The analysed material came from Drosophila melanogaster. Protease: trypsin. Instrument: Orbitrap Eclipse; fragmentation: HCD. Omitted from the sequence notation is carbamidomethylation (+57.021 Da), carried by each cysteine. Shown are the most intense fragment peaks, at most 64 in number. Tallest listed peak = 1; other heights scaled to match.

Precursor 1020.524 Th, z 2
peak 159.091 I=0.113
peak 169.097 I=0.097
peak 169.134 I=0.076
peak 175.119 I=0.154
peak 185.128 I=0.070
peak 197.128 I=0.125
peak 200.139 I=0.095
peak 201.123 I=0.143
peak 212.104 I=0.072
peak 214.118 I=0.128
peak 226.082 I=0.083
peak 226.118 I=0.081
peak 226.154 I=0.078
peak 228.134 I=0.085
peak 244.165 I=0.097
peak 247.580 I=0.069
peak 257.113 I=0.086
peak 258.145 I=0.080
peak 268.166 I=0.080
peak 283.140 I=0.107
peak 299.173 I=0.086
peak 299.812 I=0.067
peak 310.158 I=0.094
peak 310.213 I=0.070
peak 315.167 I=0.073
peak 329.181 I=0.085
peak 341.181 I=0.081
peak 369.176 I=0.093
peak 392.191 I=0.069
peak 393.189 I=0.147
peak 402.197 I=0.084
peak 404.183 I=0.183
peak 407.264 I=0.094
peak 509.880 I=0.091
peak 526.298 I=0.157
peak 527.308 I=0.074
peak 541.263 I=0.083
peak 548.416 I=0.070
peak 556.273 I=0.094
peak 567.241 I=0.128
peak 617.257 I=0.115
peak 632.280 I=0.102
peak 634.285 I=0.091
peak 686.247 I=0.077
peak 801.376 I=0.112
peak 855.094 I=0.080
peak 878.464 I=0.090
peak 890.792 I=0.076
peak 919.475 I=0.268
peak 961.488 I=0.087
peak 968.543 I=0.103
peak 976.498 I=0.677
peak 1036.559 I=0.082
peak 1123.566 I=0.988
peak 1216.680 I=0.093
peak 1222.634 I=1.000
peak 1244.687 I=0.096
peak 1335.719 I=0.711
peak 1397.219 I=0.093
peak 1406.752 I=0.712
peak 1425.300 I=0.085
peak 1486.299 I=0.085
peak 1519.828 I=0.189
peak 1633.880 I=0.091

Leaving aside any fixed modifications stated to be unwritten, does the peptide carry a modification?
Modifications to report: none.

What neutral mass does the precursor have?
It is 2039.033 Da, since (m/z − 1.00728) × 2 gives that value.

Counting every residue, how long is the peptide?
18 residues.

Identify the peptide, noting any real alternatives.
MTSSNLAIVFGPNFLWSR
Match probability: 99%

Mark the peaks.
159.091 W immonium | 175.119 y1 | 185.128 int(LA) | 200.139 int(NL-CO) | 212.104 int(PN) | 228.134 int(NL) | 299.173 int(NLA) | 315.167 int(SNL) | 402.197 int(SSNL) | 617.257 b6-NH3 | 634.285 b6 | 801.376 b8-NH3 | 919.475 y7 | 976.498 y8 | 1123.566 y9 | 1222.634 y10 | 1335.719 y11 | 1406.752 y12 | 1519.828 y13 | 1633.880 y14

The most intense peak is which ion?
m/z 1222.634 is y10: the last 10 residues (VFGPNFLWSR), charge 1+.